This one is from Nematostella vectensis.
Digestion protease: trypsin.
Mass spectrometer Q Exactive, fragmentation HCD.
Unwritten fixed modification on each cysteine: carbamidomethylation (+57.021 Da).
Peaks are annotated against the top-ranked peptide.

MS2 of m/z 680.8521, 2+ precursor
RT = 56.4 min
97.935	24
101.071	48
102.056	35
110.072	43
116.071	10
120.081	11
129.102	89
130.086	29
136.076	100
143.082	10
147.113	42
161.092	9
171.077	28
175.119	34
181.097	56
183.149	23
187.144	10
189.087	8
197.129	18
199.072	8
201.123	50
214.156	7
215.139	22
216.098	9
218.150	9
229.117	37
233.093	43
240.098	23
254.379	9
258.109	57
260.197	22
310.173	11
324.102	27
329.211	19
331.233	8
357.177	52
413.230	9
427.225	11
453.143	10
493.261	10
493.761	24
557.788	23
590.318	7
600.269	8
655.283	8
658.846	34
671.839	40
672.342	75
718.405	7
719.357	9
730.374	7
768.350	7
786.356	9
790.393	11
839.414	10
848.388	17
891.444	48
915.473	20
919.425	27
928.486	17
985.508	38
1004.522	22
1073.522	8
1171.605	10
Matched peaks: 147.11 is y1 | 260.20 is y2 | 590.32 is y5 | 719.36 is y6 | 790.39 is y7 | 891.44 is y8 | 1004.52 is y9 | 229.12 is b2 | 357.18 is b3 | 129.10 is y1-18 | 130.09 is y1-17 | 493.76 is y9-18(2+) | 557.79 is y10-18(2+) | 201.12 is a2 | 671.84 is p-18(2+) | 672.34 is p-17(2+) | 101.07 is immonium Q | 102.06 is immonium E
Leading candidate: VEQLTAENTDLK (prob. 0.99)
Modified residues: none; Chemical formula: C57H97N15O23; Monoisotopic mass: 1359.6882 Da; Intensity explained: 42%; Cleavages seen: 8 of 11; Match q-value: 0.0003; Protein: c-Myc-binding protein (NEMVEDRAFT_v1g236875, A7S2N6); Protein's organism: Nematostella vectensis